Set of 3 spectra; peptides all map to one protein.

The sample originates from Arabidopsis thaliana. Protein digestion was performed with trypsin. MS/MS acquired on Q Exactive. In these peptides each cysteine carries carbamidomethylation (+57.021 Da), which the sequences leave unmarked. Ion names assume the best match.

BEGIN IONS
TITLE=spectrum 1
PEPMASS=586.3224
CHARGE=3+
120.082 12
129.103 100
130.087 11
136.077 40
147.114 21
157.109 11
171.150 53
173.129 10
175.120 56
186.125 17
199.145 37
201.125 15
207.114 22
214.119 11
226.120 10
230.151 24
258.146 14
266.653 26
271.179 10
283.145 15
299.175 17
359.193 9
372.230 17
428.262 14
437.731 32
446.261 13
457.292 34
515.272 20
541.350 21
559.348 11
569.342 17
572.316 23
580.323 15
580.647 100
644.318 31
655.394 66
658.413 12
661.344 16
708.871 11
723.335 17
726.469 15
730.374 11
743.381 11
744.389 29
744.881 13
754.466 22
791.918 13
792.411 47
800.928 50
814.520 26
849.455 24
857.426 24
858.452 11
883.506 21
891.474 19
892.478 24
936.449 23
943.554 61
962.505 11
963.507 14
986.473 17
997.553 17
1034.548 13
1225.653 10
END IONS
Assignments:
175.120: y1 +R
266.653: y4^2 +SNR
661.344: y5 +E
437.731: y7^2 +NV
708.871: y12^2
744.389: y13^2 +A
800.928: y14^2 +L
428.262: b4
541.350: b5 +I
271.179: b5^2
655.394: b6 +N
754.466: b7 +V
883.506: b8 +E
997.553: b9 +N
1225.653: b11 +VE
791.918: b14^2 +SNR
157.109: y1-H2O
515.272: y4-NH3
644.318: y5-NH3
743.381: y6-NH3
857.426: y7-NH3
986.473: y8-NH3
792.411: y14-NH3^2
726.469: a7
580.323: p-H2O^3
580.647: p-NH3^3
173.129: internal-SI-CO
186.125: internal-NV-CO
201.125: internal-SI
214.119: internal-NV
Sequences that fit:
#1 RLASINVENVESNRR (0.99)

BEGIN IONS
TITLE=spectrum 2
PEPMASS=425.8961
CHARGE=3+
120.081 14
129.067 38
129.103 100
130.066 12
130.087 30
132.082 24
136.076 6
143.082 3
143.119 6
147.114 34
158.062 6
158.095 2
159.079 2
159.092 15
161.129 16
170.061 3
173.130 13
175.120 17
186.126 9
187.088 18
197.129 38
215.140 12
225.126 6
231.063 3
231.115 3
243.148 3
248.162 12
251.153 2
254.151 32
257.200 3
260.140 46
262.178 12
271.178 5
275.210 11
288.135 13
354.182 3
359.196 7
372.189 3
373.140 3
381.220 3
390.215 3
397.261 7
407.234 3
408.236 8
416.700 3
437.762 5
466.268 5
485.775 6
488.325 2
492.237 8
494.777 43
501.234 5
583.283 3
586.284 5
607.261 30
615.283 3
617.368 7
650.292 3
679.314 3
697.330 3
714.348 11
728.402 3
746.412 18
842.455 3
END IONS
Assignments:
147.114: y1 +K
275.210: y2 +K
488.325: y4 +NV
617.368: y5 +E
746.412: y6 +E
437.762: y7^2 +K
466.268: y8^2 +G
494.777: y9^2 +G
288.135: b2 +TW
501.234: b9^2
129.103: y1-H2O
130.087: y1-NH3
257.200: y2-H2O
728.402: y6-H2O
485.775: y9-H2O^2
492.237: b9-H2O^2
260.140: a2
243.148: internal-GGK
372.189: internal-GGKE
373.140: internal-EEN
159.092: imm. W
Sequences that fit:
#1 TWGGKEENVKK (0.99)

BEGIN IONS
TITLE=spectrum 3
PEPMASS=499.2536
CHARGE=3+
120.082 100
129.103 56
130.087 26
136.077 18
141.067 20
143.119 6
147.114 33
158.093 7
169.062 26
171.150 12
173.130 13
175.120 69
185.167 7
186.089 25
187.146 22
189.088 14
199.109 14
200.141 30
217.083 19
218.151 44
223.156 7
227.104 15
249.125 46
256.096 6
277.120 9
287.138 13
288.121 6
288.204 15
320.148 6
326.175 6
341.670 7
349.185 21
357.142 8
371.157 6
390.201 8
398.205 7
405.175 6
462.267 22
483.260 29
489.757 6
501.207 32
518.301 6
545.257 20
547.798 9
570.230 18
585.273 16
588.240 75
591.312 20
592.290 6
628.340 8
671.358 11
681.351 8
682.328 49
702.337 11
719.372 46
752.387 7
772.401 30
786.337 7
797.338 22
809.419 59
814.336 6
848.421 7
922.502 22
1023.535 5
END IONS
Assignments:
147.114: y1 +K
218.151: y2 +A
390.201: y4 +GD
518.301: y5 +K
681.351: y6 +Y
752.387: y7 +A
809.419: y8 +G
922.502: y9 +L
1023.535: y10 +T
547.798: y11^2 +A
186.089: b2 +AN
129.103: y1-H2O
130.087: y1-NH3
200.141: y2-H2O
169.062: b2-NH3
256.096: b3-NH3
545.257: b11-NH3^2
158.093: a2
288.121: internal-SEA
136.077: imm. Y
Sequences that fit:
#1 ANSEATLGAYKGDAK (0.99)

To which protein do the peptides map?
Fructose-bisphosphate aldolase 6, cytosolic (FBA6, Q9SJQ9).

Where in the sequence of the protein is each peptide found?
RLASINVENVESNRR (39-53), TWGGKEENVKK (307-317), ANSEATLGAYKGDAK (328-342).

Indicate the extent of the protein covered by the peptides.
The coverage comes to 41 of 358 residues, or 11%.